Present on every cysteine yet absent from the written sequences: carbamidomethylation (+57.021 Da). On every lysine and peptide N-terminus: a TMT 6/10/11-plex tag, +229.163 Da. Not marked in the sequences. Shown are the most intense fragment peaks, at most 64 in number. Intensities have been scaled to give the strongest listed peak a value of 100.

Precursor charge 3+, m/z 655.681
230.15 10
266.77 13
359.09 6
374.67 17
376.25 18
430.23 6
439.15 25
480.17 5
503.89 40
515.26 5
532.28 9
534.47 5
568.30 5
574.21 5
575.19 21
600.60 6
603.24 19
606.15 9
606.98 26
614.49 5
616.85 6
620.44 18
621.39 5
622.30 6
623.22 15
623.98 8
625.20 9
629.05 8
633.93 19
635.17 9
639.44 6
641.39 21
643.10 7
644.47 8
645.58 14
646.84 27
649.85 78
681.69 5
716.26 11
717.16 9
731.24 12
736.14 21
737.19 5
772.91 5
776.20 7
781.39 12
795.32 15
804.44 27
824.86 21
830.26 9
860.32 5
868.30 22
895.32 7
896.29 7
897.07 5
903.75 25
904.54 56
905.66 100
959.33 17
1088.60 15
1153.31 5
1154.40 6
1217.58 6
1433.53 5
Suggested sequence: SSQALNEEESERK
Reliability: 0.99
PTMs: only the fixed ones
Molecular formula: C75[13C]8H139N21[15N]2O31
Matched intensity: 39%
Backbone bonds with an ion: 9 of 12
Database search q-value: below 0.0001
Observed mass: 1964.021 Da
Order not fixed by the main ion series: Q3-A4, S10-R12
Explained peaks: 376.25 -> y1; 374.67 -> y4 2+; 439.15 -> y5 2+; 503.89 -> y6 2+; 568.30 -> y7 2+; 625.20 -> y8 2+; 681.69 -> y9 2+; 781.39 -> y11 2+; 824.86 -> y12 2+; 603.24 -> b4; 716.26 -> b5; 830.26 -> b6; 959.33 -> b7; 480.17 -> b7 2+; 1088.60 -> b8; 1217.58 -> b9; 795.32 -> b12 2+; 860.32 -> y5-NH3; 575.19 -> a4; 266.77 -> y2 2+ or b3 2+; 532.28 -> y2 or b3; 649.85 -> prec-H2O 3+

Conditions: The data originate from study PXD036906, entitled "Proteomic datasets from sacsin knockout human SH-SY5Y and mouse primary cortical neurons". Sample source (organism): Mus musculus. Digestion protease: trypsin. The peptide ions were fragmented by CID. The fragment scans are low resolution (about ±0.5 m/z).